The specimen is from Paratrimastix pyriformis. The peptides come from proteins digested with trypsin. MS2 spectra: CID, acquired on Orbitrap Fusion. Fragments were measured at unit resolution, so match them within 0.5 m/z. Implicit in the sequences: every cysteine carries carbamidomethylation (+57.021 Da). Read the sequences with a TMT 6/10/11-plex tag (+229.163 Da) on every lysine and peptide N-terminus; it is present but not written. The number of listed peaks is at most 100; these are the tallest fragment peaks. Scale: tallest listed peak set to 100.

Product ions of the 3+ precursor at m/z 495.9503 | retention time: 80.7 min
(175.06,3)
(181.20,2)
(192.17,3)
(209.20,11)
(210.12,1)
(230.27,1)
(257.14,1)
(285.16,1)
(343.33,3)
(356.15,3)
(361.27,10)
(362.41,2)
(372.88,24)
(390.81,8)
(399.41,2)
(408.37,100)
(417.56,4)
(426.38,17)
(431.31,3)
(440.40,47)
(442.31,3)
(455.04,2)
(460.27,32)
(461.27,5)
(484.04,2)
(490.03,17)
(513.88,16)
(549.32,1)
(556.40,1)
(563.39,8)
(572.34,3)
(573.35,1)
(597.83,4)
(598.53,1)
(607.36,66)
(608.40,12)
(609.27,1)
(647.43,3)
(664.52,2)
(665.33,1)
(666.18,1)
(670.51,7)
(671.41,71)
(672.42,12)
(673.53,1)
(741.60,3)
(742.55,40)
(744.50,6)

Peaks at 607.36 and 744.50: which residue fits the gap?
With a residue mass of 137.06, histidine (H) matches the gap of 137.14.

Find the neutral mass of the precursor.
Applying (m/z − 1.00728) × 3 yields 1484.829 Da.

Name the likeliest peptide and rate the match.
* LVGGDAHFVSVR: almost certain

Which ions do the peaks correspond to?
y1 175.06 | b1 343.33 | y3 361.27 | y3 isotope 362.41 | y6^2+ 372.88 | y7-H2O^2+ 399.41 | y7^2+ 408.37 | b7-H2O^2+ 431.31 | b7^2+ 440.40 | y4 460.27 | y4 isotope 461.27 | p-H2O^3+ 490.03 | b8^2+ or y10-H2O^2+ 513.88 | y11^2+ 572.34 | b10-H2O^2+ 597.83 | y5 607.36 | y5 isotope 608.40 | b11-H2O^2+ 647.43 | b5 671.41 | b5 isotope 672.42 | b6 742.55 | y6 744.50

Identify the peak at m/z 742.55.
m/z 742.55 is assigned as b6, that is, the first 6 residues (LVGGDA), charge 1+.

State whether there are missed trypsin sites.
No missed sites.

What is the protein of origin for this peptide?
PDI protein A prpA (PAPYR_5356, A0ABQ8UHW5), residues 456 to 467.

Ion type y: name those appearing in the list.
y1, y3, y4, y5, y6, y7 and y11.